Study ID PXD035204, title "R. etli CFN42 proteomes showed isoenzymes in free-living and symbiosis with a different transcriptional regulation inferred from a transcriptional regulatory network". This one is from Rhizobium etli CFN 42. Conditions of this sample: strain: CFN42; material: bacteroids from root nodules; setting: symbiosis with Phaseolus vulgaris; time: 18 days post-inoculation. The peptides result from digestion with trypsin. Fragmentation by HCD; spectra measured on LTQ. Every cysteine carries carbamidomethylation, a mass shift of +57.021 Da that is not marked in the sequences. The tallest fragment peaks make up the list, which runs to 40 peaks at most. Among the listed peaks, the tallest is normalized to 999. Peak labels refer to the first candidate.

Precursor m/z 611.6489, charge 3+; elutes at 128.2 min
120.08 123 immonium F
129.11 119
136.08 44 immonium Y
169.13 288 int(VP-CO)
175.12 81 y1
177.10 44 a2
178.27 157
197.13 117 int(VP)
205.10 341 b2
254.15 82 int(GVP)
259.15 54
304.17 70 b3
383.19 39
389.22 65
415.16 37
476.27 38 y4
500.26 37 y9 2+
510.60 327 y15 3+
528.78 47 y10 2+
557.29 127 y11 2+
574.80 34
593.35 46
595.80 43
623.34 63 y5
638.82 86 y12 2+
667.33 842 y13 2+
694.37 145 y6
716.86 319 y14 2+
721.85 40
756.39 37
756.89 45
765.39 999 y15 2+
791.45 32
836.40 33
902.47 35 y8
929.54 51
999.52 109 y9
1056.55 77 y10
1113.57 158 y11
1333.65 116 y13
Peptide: FGVPVGYGGPHAAFMAVR, secure
PTMs: none
Chemical formula: C86H125N23O20S
Calculated mass: 1831.9192 Da
Precursor error: +3.1 ppm
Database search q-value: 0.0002
From protein: Glycine dehydrogenase (decarboxylating) (gcvP, Q2K813)
Residues: 276-293
Organism: Rhizobium etli
Observed mass: 1831.925 Da
Order taken from the database: F1-G2, H11-A12, M15-V17